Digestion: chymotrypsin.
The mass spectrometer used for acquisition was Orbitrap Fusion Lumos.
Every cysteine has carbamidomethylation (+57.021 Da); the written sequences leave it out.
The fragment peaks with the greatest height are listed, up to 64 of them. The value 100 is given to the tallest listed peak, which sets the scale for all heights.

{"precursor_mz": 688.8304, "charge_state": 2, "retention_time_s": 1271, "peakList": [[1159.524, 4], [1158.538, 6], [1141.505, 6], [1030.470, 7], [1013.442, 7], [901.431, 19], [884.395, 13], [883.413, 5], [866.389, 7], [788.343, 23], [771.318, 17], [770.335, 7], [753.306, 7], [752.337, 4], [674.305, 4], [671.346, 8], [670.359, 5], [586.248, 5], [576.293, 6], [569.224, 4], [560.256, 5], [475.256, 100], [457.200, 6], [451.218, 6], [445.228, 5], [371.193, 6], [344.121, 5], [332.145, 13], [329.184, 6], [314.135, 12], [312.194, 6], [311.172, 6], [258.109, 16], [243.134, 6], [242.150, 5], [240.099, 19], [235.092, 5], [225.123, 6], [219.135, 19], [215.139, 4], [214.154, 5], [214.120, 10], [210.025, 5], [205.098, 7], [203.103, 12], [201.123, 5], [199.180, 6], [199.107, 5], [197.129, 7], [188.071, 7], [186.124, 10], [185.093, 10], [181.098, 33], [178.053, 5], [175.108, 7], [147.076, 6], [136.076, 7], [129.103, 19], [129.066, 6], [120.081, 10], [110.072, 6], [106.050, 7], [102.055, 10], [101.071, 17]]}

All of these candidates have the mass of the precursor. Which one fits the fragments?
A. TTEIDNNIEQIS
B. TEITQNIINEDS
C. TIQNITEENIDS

Choose A, TTEIDNNIEQIS.

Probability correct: 99%
Identified fragments: immonium Q at 101.071, immonium E at 102.055, y1 at 106.050, a2 at 175.108, b2-H2O at 185.093, y2-H2O at 201.123, b2 at 203.103, y2 at 219.135, b3-H2O at 314.135, y3-H2O at 329.184, b3 at 332.145, int. DNN at 344.121, int. IEQ at 371.193, b4 at 445.228, b5 at 560.256, b6 at 674.305, b7-H2O at 770.335, b7-NH3 at 771.318, b7 at 788.343, b8-H2O at 883.413, b8-NH3 at 884.395, b8 at 901.431, b9-NH3 at 1013.442, b9 at 1030.470, b10-NH3 at 1141.505, b10 at 1158.538